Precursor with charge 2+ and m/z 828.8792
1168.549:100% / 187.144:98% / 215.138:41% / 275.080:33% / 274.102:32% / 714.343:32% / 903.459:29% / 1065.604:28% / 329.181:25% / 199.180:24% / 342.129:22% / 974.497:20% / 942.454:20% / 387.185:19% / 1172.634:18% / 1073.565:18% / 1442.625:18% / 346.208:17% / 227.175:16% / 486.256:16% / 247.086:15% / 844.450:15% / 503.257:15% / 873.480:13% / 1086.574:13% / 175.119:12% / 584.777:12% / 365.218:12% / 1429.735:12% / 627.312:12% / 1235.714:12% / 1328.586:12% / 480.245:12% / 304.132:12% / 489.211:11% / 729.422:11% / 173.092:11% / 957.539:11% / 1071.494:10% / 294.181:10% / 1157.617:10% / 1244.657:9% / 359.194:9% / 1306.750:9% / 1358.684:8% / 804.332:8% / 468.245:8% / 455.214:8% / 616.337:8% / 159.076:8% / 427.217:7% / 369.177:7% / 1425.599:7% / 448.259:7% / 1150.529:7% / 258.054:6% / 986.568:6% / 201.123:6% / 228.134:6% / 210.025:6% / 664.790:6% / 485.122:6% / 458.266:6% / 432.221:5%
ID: TINC(cam)PEDISFDAFK
Estimated probability: 0.99
Other possibilities: none
Precursor error: -3.8 ppm
Intensity explained: 51%
Cleavages seen: 10 of 13
Source protein: Vitamin B12-dependent ribonucleotide reductase (SPO3194, Q5LNK9)
Taxon: Ruegeria pomeroyi
Precursor neutral mass: 1655.744 Da
What each peak is: y10 (1168.549), a2 (187.144), b2 (215.138), internal NC(cam) (275.080), y6 (714.343), b3 (329.181), internal PED (342.129), y8 (942.454), y12 (1442.625), internal NC(cam)-CO (247.086), y10 2+ (584.777), y3 (365.218), y5 (627.312), y11 (1328.586), y4 (480.245), b4 (489.211), y9 (1071.494), y2 (294.181), internal PEDI (455.214), y12-NH3 (1425.599), y10-H2O (1150.529), internal IS (201.123), internal IN (228.134), y11 2+ (664.790)
Further peaks fit a co-eluting peptide: LIANSAELDLIAAGER, charge 2, m/z 828.45; its peaks: y1 (175.119), b2 (227.175), y4 (432.221), y5 (503.257), y6 (616.337), y7 (729.422), y8 (844.450), y9 (957.539), y10 (1086.574), y11 (1157.617), y13 (1358.684)

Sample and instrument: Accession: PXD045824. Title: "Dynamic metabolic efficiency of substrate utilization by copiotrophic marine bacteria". Organisms in this study: Alteromonas macleodii and Ruegeria pomeroyi DSS-3. Experimental condition: strain: DSS-3; material: cells; medium: acetate. enzyme=trypsin. Acquired on Orbitrap Fusion.